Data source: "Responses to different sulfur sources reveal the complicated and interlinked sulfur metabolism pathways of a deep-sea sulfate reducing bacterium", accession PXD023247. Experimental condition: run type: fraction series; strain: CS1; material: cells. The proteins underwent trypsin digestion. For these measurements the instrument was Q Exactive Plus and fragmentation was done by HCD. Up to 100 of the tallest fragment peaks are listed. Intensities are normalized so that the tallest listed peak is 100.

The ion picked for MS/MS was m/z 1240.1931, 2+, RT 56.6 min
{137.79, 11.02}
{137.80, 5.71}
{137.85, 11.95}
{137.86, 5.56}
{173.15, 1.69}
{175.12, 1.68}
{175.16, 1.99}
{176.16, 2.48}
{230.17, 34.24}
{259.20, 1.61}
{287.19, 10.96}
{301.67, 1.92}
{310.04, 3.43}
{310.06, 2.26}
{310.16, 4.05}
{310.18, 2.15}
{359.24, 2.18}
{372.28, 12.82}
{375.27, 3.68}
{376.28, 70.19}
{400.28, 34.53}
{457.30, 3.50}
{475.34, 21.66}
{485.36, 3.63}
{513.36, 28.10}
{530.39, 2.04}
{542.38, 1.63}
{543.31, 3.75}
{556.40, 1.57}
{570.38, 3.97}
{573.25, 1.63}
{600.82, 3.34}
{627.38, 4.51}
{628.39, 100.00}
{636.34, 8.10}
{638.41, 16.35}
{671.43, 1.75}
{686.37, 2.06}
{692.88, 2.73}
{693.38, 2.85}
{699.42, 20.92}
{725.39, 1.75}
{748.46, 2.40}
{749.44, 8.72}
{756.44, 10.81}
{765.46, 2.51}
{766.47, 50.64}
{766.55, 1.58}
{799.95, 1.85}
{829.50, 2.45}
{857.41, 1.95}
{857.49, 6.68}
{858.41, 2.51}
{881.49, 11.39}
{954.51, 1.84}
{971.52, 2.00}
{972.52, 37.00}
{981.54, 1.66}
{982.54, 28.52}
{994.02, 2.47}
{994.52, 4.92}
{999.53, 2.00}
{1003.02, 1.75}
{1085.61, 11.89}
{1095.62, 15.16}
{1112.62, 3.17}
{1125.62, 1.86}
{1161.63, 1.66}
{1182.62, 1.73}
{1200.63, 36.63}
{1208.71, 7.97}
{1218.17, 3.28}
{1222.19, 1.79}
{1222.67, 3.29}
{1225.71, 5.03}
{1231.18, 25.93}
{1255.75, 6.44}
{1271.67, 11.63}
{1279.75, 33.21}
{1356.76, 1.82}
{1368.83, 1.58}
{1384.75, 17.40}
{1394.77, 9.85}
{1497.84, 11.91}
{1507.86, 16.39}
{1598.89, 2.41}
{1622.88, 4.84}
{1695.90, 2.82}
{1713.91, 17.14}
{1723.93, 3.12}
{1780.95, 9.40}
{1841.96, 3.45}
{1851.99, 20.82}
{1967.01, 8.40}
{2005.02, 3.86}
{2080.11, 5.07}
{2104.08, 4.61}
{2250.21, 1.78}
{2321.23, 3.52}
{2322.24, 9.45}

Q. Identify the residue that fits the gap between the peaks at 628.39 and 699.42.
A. The separation is 71.03, consistent with alanine (A) at residue mass 71.04.

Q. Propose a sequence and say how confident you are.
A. [TMT6plex]-GIIDAGTDIDALITDQYVK[TMT6plex] (confidence 99%)

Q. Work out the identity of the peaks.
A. 230.17 [tag ion], 259.20 [a1], 287.19 [b1], 372.28 [a2], 376.28 [y1], 400.28 [b2], 475.34 [y2], 485.36 [a3], 513.36 [b3], 628.39 [b4], 638.41 [y3], 671.43 [a5], 699.42 [b5], 748.46 [y4-H2O], 749.44 [y4-NH3], 756.44 [b6], 766.47 [y4], 829.50 [a7], 857.49 [b7], 881.49 [y5], 954.51 [b8-H2O], 972.52 [b8], 982.54 [y6], 1085.61 [b9], 1095.62 [y7], 1182.62 [b10-H2O], 1200.63 [b10], 1208.71 [y8], 1231.18 [prec-H2O++], 1271.67 [b11], 1279.75 [y9], 1356.76 [a12], 1384.75 [b12], 1394.77 [y10], 1497.84 [b13], 1507.86 [y11], 1598.89 [b14], 1622.88 [y12], 1695.90 [b15-H2O], 1713.91 [b15], 1723.93 [y13], 1780.95 [y14], 1841.96 [b16], 1851.99 [y15], 1967.01 [y16], 2005.02 [b17], 2080.11 [y17], 2104.08 [b18]

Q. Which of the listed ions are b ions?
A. b1, b2, b3, b4, b5, b6, b7, b8, b9, b10, b11, b12, b13, b14, b15, b16, b17 and b18.